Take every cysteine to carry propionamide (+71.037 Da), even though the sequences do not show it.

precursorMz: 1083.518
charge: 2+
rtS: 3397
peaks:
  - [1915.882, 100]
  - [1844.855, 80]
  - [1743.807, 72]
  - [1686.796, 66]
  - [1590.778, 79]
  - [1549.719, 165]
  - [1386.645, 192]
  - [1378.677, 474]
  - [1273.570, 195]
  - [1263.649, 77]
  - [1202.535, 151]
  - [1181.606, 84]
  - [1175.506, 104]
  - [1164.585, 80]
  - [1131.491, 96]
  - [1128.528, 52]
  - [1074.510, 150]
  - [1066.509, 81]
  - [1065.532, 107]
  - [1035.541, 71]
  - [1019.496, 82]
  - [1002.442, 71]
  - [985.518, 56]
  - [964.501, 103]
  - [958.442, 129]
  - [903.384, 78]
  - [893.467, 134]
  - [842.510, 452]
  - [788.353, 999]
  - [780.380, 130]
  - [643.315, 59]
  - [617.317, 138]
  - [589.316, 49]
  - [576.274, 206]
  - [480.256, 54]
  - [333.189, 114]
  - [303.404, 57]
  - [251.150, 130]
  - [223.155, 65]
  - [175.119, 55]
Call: HLATGHYLAAEVDPDQDASR (confidence 0.99)
Molecular formula: C92H140N28O33
Calculated monoisotopic mass: 2165.0138 Da
Backbone bonds with an ion: 15 of 19
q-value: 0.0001
Protein: Isoform 2 of Inositol 1,4,5-trisphosphate-gated calcium channel ITPR1 (ITPR1, Q14643-2)
Residues: 307-326
Taxon: Homo sapiens
Measured neutral mass: 2165.021 Da
Fragment assignments: 175.119 = y1; 223.155 = a2; 251.150 = b2; 333.189 = y3; 480.256 = b5; 576.274 = y5; 617.317 = b6; 780.380 = b7; 788.353 = y7; 893.467 = b8; 903.384 = y8; 958.442 = y18²⁺; 964.501 = b9; 1002.442 = y9; 1035.541 = b10; 1074.510 = parent-H2O²⁺; 1131.491 = y10; 1164.585 = b11; 1202.535 = y11; 1263.649 = b12; 1273.570 = y12; 1378.677 = b13; 1386.645 = y13; 1549.719 = y14; 1590.778 = b15; 1686.796 = y15; 1743.807 = y16; 1844.855 = y17; 1915.882 = y18

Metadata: The specimen is from Homo sapiens. Sample details: material: anti-Flag immunoprecipitate from whole-cell lysate; extract: Flag affinity pull-down, SDS-PAGE gel bands. The protease used was trypsin. The peptide ions were fragmented by HCD; the mass spectrometer was Q Exactive HF.